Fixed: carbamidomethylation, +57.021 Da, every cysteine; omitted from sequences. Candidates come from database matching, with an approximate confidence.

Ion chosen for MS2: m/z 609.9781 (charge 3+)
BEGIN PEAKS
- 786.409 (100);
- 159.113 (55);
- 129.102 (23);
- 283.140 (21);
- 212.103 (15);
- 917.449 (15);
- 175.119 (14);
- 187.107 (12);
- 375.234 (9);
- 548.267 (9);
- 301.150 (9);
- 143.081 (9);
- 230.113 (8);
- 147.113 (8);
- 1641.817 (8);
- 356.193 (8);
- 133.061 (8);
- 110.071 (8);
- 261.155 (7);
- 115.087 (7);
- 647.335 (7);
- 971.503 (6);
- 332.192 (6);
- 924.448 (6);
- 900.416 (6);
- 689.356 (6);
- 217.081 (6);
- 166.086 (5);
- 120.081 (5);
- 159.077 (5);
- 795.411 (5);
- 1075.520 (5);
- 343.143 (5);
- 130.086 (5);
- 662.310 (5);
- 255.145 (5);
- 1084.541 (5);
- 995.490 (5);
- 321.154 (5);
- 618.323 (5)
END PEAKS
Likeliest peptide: SVELRPGGANEAVTDANK
Estimated probability: 90%
PTMs: none
Monoisotopic mass: 1826.9123 Da
Error: +0.1 ppm
Share of listed intensity explained: 38%
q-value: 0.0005
Measured neutral mass: 1826.912 Da
Order not shown by the fragments: S1-V2, E3-A12, T14-D15
Fragment assignments: 147.113: y(1), 261.155: y(2), 332.192: y(3), 548.267: y(5), 647.335: y(6), 1641.817: y(16), 187.107: b(2), 129.102: y(1)-H2O, 130.086: y(1)-NH3, 159.113: a(2), 212.103: int PGG, 283.140: int PGGA

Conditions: The study's record names Spodoptera frugiperda and Trichoplusia ni. Protease: trypsin. Fragment m/z values are singly charged equivalents where a charge could be assigned, and as recorded otherwise.